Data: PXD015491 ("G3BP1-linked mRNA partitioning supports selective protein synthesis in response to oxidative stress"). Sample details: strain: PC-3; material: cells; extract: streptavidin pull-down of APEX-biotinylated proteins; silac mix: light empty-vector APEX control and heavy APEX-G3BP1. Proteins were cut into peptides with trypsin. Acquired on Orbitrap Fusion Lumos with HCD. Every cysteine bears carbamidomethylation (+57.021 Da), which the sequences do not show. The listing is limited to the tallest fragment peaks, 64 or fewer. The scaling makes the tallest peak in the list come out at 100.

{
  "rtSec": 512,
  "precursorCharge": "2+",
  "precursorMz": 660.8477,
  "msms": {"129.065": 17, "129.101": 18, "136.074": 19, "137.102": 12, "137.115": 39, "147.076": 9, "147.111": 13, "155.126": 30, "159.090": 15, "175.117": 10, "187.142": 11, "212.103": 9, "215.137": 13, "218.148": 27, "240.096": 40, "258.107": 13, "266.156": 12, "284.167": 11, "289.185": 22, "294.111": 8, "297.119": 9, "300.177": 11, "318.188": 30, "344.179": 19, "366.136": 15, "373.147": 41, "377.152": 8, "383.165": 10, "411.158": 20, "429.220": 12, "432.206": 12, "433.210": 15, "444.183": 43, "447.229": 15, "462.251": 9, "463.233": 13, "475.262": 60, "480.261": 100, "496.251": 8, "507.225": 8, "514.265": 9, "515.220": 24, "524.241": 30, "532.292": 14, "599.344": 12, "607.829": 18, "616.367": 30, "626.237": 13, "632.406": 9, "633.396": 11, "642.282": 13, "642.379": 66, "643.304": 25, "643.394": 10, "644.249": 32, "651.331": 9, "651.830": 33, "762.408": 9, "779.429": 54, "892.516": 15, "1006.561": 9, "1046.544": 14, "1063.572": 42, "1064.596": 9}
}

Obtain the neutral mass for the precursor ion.
Result 1319.681 Da; calc: (m/z − 1.00728) × 2.

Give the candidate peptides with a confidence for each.
EQGNIYK[+8.0142]PNNK[+8.0142] (prob. 0.99)

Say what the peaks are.
136.074: Imm-Y
137.115: y1-H2O
155.126: y1
240.096: b2-H2O
258.107: b2
297.119: b3-H2O
300.177: y5-NH3++
411.158: b4-H2O
462.251: y4-H2O
463.233: y4-NH3
480.261: y4
524.241: b5-H2O
532.292: y9++
599.344: y5-NH3
616.367: y5
651.830: p-H2O++
762.408: y6-NH3
779.429: y6
892.516: y7
1006.561: y8
1046.544: y9-NH3
1063.572: y9

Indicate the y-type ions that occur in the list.
y1, y4, y5, y6, y7, y8 and y9.

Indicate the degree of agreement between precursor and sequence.
We calculate m/z 660.8475, so the error is +0.3 ppm.

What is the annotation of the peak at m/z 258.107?
The m/z 258.107 peak is b2, meaning the first 2 residues (EQ), charge 1+.